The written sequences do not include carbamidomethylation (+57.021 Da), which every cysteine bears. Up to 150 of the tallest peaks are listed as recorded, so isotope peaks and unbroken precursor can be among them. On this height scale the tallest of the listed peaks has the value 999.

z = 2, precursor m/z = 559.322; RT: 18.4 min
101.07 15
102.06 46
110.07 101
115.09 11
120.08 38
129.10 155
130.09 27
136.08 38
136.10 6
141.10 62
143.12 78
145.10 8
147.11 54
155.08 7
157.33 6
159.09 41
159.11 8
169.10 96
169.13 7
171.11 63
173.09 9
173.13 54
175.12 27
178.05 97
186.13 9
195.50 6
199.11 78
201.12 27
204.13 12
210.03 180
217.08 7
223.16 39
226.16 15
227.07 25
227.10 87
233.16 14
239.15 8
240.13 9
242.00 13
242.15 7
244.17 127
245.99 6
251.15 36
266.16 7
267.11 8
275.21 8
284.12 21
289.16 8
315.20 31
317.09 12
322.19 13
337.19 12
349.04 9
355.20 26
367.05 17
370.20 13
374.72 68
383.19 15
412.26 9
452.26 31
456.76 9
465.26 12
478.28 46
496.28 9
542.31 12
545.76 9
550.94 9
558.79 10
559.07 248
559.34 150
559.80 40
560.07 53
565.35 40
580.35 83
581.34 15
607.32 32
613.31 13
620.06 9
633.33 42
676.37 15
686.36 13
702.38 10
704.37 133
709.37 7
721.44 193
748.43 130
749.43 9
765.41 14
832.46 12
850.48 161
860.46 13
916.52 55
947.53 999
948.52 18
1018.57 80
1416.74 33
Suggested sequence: VAPEGVIHAPK (prob. 99%)
Mods: none; Molecular formula: C51H84N14O14; Intensity explained: 57%; Cleavages seen: 9 of 10; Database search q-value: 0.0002; Protein's organism: Acanthamoeba castellanii
Peaks accounted for: 102.06 -> imm E | 110.07 -> imm H | 129.10 -> y1-18 | 130.09 -> y1-17 | 141.10 -> AP-28 internal | 143.12 -> a2 | 147.11 -> y1 | 169.10 -> AP internal | 171.11 -> b2 | 199.11 -> PE-28 internal | 223.16 -> IH-28 internal | 226.16 -> y2-18 | 227.10 -> PE internal | 244.17 -> y2 | 251.15 -> IH internal | 284.12 -> PEG internal | 315.20 -> y3 | 322.19 -> IHA internal | 383.19 -> PEGV internal | 452.26 -> y4 | 465.26 -> y9-18(2+) | 496.28 -> PEGVI internal | 565.35 -> y5 | 633.33 -> PEGVIH internal | 721.44 -> y7 | 832.46 -> y8-18 | 850.48 -> y8 | 947.53 -> y9 | 1018.57 -> y10

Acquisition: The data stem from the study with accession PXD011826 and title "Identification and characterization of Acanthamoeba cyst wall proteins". The biological material was derived from Acanthamoeba castellanii str. Neff. Experimental condition: strain: Neff; material: purified mature cyst walls. Digest: trypsin.